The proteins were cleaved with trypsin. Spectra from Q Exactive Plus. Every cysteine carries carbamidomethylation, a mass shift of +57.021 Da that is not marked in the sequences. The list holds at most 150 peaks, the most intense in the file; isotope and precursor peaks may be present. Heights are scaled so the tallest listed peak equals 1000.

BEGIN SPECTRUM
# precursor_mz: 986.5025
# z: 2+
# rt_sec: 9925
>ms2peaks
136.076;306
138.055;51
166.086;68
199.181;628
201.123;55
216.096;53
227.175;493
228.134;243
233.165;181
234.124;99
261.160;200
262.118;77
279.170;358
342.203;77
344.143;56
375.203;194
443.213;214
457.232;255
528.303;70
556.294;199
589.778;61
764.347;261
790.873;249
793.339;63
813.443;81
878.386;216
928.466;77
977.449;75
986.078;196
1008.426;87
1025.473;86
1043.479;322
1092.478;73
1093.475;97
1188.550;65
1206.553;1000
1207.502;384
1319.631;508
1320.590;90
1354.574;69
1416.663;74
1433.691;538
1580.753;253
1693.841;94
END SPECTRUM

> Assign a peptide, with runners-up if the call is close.
ILDDVKEDDYLNFILF
Assignment confidence: 0.99
Other possibilities: n/a

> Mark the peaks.
- 166.086: y(1)
- 279.170: y(2)
- 227.175: b(2)
- 342.203: b(3)
- 457.232: b(4)
- 556.294: b(5)
- 813.443: b(7)
- 928.466: b(8)
- 1043.479: b(9)
- 1206.553: b(10)
- 1319.631: b(11)
- 1433.691: b(12)
- 1580.753: b(13)
- 790.873: b(13)^2
- 1693.841: b(14)
- 261.160: y(2)-H2O
- 1025.473: b(9)-H2O
- 1188.550: b(10)-H2O
- 1416.663: b(12)-NH3
- 199.181: a(2)
- 528.303: a(5)
- 228.134: internal LN
- 234.124: internal NF-CO
- 262.118: internal NF
- 344.143: internal LDD
- 375.203: internal LNF
- 443.213: internal LDDV
- 136.076: Y immonium